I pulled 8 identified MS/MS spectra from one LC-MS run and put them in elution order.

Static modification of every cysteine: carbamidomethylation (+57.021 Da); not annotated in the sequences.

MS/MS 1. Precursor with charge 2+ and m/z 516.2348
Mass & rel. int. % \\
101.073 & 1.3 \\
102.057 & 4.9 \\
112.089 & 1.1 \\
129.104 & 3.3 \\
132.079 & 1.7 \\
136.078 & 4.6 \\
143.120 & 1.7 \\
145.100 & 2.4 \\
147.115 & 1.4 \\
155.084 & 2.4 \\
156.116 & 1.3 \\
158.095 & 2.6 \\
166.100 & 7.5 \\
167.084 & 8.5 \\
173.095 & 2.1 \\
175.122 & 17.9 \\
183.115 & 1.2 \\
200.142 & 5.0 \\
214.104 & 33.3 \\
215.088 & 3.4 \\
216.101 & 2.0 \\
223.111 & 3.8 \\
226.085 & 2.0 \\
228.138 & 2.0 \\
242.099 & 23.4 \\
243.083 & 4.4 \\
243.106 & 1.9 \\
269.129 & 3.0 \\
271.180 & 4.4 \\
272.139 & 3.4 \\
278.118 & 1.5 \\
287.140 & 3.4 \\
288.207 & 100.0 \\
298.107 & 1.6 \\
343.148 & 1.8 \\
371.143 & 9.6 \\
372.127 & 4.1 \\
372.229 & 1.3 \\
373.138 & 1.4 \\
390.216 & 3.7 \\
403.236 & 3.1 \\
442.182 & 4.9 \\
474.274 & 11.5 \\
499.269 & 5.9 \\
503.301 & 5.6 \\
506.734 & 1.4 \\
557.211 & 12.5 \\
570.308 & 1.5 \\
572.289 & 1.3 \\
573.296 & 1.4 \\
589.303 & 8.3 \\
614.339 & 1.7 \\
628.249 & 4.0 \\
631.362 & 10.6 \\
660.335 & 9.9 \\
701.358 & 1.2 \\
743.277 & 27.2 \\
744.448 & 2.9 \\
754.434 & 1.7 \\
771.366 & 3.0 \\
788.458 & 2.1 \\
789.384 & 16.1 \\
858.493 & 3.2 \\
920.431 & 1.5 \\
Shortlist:
1. (pyro)-QMEADADIR | 0.99
Fragment assignments: 101.073 [imm. Q]; 102.057 [imm. E]; 112.089 [imm. R-NH3]; 158.095 [y1-NH3+]; 175.122 [y1+]; 215.088 [a2+]; 243.083 [b2+]; 271.180 [y2-NH3+]; 288.207 [y2+]; 372.127 [b3+]; 373.138 [internal-ADAD]; 403.236 [y3+]; 474.274 [y4+]; 589.303 [y5+]; 660.335 [y6+]; 789.384 [y7+]; 920.431 [y8+]

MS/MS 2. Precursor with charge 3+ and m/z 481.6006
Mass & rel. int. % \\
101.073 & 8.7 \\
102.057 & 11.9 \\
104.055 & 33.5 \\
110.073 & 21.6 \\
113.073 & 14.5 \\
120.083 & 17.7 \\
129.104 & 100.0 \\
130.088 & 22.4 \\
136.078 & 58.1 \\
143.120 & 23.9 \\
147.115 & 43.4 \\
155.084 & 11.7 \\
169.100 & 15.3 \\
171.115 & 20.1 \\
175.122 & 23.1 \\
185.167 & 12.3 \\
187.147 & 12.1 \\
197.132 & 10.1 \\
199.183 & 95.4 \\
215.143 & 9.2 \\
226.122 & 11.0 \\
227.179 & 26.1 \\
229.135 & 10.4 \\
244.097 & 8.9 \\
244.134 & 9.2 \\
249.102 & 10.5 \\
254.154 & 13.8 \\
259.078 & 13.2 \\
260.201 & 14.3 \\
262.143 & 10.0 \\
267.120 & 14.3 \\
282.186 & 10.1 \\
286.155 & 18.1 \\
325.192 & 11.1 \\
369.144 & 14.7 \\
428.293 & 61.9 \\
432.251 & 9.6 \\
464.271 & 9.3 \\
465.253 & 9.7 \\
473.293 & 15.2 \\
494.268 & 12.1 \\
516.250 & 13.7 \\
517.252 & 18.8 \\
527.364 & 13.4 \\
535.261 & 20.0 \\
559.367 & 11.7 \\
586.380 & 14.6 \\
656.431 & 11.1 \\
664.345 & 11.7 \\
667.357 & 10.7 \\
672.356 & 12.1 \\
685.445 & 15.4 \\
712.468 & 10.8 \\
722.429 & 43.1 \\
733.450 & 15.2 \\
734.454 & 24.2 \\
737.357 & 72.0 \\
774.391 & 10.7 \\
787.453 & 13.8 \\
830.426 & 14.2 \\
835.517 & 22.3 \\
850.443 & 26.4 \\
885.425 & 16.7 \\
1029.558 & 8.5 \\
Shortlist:
1. VADKNGAMEVPAIK | 0.99
Fragment assignments: 102.057 [imm. E]; 104.055 [imm. M]; 129.104 [y1-H2O+]; 130.088 [y1-NH3+]; 143.120 [a2+]; 147.115 [y1+]; 171.115 [b2+]; 260.201 [y2+]; 282.186 [internal-PAI]; 428.293 [y4+]; 527.364 [y5+]; 672.356 [y13++]; 787.453 [y7+]; 1029.558 [y10+]

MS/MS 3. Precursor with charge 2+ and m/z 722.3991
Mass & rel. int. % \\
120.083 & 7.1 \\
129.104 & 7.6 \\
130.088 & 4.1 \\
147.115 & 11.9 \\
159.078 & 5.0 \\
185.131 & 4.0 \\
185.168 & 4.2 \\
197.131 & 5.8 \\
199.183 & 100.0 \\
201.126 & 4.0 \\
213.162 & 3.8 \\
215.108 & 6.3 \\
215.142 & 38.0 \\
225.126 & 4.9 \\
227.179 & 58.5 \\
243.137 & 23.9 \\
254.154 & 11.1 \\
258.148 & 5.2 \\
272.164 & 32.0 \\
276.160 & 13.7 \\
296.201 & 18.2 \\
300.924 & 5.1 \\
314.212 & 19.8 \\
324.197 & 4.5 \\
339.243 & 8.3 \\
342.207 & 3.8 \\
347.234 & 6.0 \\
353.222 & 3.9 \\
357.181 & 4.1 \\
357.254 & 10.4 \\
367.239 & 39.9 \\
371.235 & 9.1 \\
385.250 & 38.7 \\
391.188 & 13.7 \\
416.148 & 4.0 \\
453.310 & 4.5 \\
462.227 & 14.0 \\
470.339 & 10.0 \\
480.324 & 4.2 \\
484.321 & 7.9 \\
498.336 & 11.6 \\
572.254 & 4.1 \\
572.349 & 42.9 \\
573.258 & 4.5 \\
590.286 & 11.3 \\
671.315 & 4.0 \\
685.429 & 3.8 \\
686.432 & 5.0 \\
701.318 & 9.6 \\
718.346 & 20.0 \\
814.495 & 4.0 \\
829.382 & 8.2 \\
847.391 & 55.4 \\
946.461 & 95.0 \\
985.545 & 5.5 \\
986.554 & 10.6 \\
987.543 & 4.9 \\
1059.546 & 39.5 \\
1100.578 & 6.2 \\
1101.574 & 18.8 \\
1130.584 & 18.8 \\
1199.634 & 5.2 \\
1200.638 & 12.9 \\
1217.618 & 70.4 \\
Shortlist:
1. LLSAIVEQQADEK | 0.99
Fragment assignments: 129.104 [y1-H2O+]; 130.088 [y1-NH3+]; 147.115 [y1+]; 159.078 [internal-SA]; 185.131 [internal-AI]; 185.168 [internal-IV-CO]; 199.183 [a2+]; 201.126 [internal-LS]; 213.162 [internal-IV]; 227.179 [b2+]; 254.154 [internal-LSA-H2O]; 258.148 [y2-H2O+]; 272.164 [internal-LSA]; 276.160 [y2+]; 296.201 [b3-H2O+]; 314.212 [b3+]; 357.181 [internal-VEQ]; 357.254 [a4+]; 367.239 [b4-H2O+]; 371.235 [internal-SAIV]; 385.250 [b4+]; 391.188 [y3+]; 462.227 [y4+]; 470.339 [a5+]; 480.324 [b5-H2O+]; 498.336 [b5+]; 573.258 [y5-NH3+]; 590.286 [y5+]; 701.318 [y6-NH3+]; 718.346 [y6+]; 829.382 [y7-H2O+]; 847.391 [y7+]; 946.461 [y8+]; 1059.546 [y9+]; 1130.584 [y10+]; 1217.618 [y11+]
Likely co-fragmented peptide: EIVDGDQIPQSLK [z=2] - 243.137 [b2+]; 342.207 [b3+]; 347.234 [y3+]; 572.349 [y5+]; 985.545 [y9+]; 1100.578 [y10+]

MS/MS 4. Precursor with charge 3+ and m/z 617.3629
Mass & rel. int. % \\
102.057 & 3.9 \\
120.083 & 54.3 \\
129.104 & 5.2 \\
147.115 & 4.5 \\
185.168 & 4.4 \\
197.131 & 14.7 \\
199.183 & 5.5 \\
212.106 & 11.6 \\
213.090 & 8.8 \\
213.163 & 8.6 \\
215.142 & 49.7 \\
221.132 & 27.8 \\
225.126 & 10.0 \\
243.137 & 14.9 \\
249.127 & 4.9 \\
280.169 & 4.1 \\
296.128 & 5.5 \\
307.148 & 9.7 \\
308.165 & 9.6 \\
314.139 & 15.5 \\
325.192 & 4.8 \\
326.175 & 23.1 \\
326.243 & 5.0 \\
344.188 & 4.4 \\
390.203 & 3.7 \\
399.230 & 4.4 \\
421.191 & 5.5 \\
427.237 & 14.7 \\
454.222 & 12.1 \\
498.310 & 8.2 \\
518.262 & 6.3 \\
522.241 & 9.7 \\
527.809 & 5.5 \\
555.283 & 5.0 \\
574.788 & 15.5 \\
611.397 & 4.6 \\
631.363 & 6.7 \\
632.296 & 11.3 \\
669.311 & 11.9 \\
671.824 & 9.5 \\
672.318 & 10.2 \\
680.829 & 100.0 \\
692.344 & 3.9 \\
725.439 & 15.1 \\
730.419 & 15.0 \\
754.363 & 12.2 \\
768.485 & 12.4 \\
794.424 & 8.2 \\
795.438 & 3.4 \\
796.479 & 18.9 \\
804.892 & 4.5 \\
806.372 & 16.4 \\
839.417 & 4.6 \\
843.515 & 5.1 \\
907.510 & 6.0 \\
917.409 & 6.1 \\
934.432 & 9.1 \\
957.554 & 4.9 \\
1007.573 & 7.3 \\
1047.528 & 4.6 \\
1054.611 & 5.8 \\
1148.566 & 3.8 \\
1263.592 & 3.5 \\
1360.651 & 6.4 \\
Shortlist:
1. RLLDLNAPNIIVQNEK | 0.90
Fragment assignments: 102.057 [imm. E]; 129.104 [y1-H2O+]; 147.115 [y1+]; 390.203 [y3+]; 498.310 [b4+]; 518.262 [y4+]; 527.809 [y9++]; 611.397 [b5+]; 725.439 [b6+]; 730.419 [y6+]; 768.485 [a7+]; 796.479 [b7+]; 957.554 [y8+]; 1007.573 [b9+]; 1054.611 [y9+]

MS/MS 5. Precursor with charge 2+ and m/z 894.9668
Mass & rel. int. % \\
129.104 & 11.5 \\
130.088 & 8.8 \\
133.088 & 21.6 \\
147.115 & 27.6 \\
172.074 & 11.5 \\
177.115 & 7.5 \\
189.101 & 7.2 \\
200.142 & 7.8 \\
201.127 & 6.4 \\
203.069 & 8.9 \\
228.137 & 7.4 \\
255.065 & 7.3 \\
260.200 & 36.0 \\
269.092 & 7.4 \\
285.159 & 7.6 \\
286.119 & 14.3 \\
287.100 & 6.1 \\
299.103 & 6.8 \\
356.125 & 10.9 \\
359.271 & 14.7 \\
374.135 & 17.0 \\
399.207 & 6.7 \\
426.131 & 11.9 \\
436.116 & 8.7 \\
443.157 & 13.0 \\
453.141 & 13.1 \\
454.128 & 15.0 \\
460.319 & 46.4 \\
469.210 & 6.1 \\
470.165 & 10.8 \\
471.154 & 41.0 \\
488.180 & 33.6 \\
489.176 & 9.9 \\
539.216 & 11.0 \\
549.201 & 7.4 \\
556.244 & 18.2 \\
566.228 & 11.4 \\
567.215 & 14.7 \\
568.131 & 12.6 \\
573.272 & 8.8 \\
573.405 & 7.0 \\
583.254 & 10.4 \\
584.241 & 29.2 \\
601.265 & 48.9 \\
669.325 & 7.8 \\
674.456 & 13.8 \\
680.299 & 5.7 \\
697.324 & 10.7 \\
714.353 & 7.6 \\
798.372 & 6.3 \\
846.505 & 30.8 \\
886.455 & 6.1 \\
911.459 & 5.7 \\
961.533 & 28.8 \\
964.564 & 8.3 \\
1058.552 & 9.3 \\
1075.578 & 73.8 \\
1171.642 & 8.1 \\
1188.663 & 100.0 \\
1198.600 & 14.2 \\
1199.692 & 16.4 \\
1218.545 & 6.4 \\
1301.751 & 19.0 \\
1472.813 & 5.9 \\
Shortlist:
1. DSNGNILNDGDTITVIK | 0.99
Fragment assignments: 129.104 [y1-H2O+]; 130.088 [y1-NH3+]; 147.115 [y1+]; 172.074 [internal-NG]; 200.142 [internal-NI-CO]; 201.127 [internal-TV]; 203.069 [b2+]; 228.137 [internal-NI]; 260.200 [y2+]; 285.159 [internal-GNI]; 286.119 [internal-NGN]; 287.100 [internal-NDG]; 299.103 [b3-H2O+]; 356.125 [b4-H2O+]; 359.271 [y3+]; 374.135 [b4+]; 399.207 [internal-NGNI]; 460.319 [y4+]; 470.165 [b5-H2O+]; 471.154 [b5-NH3+]; 488.180 [b5+]; 573.272 [a6+]; 573.405 [y5+]; 583.254 [b6-H2O+]; 584.241 [b6-NH3+]; 601.265 [b6+]; 674.456 [y6+]; 697.324 [b7-NH3+]; 714.353 [b7+]; 846.505 [y8+]; 886.455 [precursor-NH3++]; 961.533 [y9+]; 1058.552 [y10-NH3+]; 1075.578 [y10+]; 1171.642 [y11-NH3+]; 1188.663 [y11+]; 1301.751 [y12+]; 1472.813 [y14+]

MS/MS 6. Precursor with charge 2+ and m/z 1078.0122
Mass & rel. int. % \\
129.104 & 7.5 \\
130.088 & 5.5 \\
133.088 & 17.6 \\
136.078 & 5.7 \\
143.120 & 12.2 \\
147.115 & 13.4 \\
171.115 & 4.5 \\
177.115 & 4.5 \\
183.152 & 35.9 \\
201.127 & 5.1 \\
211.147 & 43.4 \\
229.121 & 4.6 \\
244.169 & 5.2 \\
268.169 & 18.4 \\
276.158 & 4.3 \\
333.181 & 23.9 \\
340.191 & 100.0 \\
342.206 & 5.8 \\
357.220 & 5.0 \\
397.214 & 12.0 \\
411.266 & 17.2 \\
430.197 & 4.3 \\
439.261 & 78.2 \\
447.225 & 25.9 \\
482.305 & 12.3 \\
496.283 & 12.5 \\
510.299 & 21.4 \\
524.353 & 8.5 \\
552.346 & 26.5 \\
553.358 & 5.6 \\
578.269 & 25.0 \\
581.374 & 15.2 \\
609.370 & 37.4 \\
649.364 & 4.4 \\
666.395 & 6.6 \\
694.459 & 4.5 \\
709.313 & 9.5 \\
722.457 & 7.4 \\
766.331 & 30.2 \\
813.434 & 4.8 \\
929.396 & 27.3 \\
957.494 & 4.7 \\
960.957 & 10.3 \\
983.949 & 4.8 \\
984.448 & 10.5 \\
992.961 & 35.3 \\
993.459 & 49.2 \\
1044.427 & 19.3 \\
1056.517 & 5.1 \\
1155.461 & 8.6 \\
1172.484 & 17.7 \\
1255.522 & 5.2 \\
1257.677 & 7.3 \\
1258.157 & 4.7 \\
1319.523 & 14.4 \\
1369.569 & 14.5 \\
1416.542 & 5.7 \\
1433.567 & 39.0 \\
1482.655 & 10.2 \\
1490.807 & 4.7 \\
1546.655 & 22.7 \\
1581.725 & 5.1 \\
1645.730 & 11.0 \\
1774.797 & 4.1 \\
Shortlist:
1. GIPLEVINM(ox)QDYGMMNGEK | 0.99
Fragment assignments: 129.104 [y1-H2O+]; 130.088 [y1-NH3+]; 136.078 [imm. Y]; 143.120 [a2+]; 147.115 [y1+]; 171.115 [b2+]; 183.152 [internal-IP-CO]; 201.127 [internal-EV-CO]; 211.147 [internal-IP]; 229.121 [internal-EV]; 268.169 [b3+]; 276.158 [y2+]; 333.181 [y3+]; 340.191 [internal-PLE]; 342.206 [internal-LEV]; 430.197 [y4-NH3+]; 439.261 [internal-PLEV]; 447.225 [y4+]; 482.305 [a5+]; 510.299 [b5+]; 552.346 [internal-PLEVI]; 578.269 [y5+]; 581.374 [a6+]; 609.370 [b6+]; 666.395 [internal-PLEVIN]; 694.459 [a7+]; 709.313 [y6+]; 722.457 [b7+]; 766.331 [y7+]; 929.396 [y8+]; 960.957 [y17-CH4SO++]; 983.949 [y17-H2O++]; 984.448 [y17-NH3++]; 992.961 [y17++]; 993.459 [y17++ M+1]; 1044.427 [y9+]; 1155.461 [y10-NH3+]; 1172.484 [y10+]; 1255.522 [y11-CH4SO+]; 1319.523 [y11+]; 1369.569 [y12-CH4SO+]; 1416.542 [y12-NH3+]; 1433.567 [y12+]; 1482.655 [y13-CH4SO+]; 1546.655 [y13+]; 1581.725 [y14-CH4SO+]; 1645.730 [y14+]

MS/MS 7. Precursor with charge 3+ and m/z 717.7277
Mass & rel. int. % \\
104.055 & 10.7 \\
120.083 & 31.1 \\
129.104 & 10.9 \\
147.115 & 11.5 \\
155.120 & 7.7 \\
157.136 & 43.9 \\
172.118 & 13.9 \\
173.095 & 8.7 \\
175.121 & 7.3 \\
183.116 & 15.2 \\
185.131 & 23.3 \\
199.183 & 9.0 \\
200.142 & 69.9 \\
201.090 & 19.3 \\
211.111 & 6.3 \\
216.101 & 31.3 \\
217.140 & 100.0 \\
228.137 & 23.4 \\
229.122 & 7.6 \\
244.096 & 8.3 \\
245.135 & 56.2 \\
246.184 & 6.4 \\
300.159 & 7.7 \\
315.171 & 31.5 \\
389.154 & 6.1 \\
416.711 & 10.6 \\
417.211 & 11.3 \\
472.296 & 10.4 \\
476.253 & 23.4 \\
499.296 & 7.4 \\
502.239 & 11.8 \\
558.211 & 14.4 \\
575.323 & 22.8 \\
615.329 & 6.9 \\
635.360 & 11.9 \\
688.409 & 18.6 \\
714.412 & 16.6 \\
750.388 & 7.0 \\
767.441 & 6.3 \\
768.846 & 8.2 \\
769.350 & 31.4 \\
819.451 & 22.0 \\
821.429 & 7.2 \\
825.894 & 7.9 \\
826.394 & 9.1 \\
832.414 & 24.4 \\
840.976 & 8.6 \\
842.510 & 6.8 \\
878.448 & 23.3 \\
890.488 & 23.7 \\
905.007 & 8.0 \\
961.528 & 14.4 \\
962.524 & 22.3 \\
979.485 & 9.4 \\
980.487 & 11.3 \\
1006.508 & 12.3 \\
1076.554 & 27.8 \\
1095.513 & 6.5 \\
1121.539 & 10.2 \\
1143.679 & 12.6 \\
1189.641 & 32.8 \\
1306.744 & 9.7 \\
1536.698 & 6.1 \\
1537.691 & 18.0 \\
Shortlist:
1. NLDGAFNLYSTIKPEEIVK | 0.99
Fragment assignments: 120.083 [imm. F]; 129.104 [y1-H2O+]; 147.115 [y1+]; 200.142 [a2+]; 211.111 [b2-NH3+]; 228.137 [b2+]; 244.096 [internal-DGA]; 246.184 [y2+]; 315.171 [a3+]; 714.412 [y6+]; 767.441 [y13++]; 840.976 [y14++]; 842.510 [y7+]; 905.007 [y16++]; 962.524 [y17++]; 1143.679 [y10+]; 1306.744 [y11+]

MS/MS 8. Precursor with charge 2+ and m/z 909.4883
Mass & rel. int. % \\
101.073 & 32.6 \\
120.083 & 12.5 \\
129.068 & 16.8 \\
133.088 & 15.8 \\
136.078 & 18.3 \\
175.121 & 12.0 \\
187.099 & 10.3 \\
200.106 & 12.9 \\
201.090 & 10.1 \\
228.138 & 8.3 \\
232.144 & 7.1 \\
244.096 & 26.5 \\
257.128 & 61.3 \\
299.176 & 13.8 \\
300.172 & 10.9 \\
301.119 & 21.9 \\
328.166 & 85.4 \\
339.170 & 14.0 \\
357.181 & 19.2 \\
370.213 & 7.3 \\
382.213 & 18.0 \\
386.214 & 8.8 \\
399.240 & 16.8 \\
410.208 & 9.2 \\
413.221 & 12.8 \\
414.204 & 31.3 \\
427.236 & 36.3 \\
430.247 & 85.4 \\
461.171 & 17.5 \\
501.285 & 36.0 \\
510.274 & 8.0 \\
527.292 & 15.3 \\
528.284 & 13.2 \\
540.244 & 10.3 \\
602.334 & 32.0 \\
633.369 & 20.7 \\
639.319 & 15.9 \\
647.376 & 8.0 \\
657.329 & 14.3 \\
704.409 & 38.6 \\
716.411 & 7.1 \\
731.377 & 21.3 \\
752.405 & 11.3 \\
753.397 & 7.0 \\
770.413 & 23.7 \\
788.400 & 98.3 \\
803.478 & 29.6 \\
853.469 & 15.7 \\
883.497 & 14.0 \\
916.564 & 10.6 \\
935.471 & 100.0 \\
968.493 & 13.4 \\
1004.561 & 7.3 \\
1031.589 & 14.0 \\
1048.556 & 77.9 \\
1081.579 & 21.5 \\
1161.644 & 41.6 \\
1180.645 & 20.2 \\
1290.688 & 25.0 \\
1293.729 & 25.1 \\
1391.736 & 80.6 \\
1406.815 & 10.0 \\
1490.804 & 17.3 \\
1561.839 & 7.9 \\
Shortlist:
1. GAQAVTEILFGETAPTGR | 0.99
Fragment assignments: 101.073 [a2+]; 120.083 [imm. F]; 129.068 [b2+]; 175.121 [y1+]; 200.106 [internal-AQ]; 232.144 [y2+]; 257.128 [b3+]; 299.176 [internal-QAV]; 300.172 [a4+]; 328.166 [b4+]; 370.213 [internal-AQAV]; 399.240 [a5+]; 410.208 [b5-NH3+]; 413.221 [y4-NH3+]; 427.236 [b5+]; 430.247 [y4+]; 501.285 [y5+]; 510.274 [b6-H2O+]; 528.284 [b6+]; 602.334 [y6+]; 639.319 [b7-H2O+]; 657.329 [b7+]; 731.377 [y7+]; 752.405 [b8-H2O+]; 770.413 [b8+]; 788.400 [y8+]; 883.497 [b9+]; 935.471 [y9+]; 1048.556 [y10+]; 1161.644 [y11+]; 1290.688 [y12+]; 1391.736 [y13+]; 1490.804 [y14+]; 1561.839 [y15+]

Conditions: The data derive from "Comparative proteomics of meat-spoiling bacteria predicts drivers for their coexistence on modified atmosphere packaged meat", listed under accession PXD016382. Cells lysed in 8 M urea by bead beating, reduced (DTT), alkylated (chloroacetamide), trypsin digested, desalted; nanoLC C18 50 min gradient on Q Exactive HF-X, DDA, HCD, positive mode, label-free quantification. Recorded for this sample: material: bacterial cells; medium: meat simulation medium; time: exponential growth phase. The proteins were cleaved with trypsin. Setup: Q Exactive HF-X, HCD.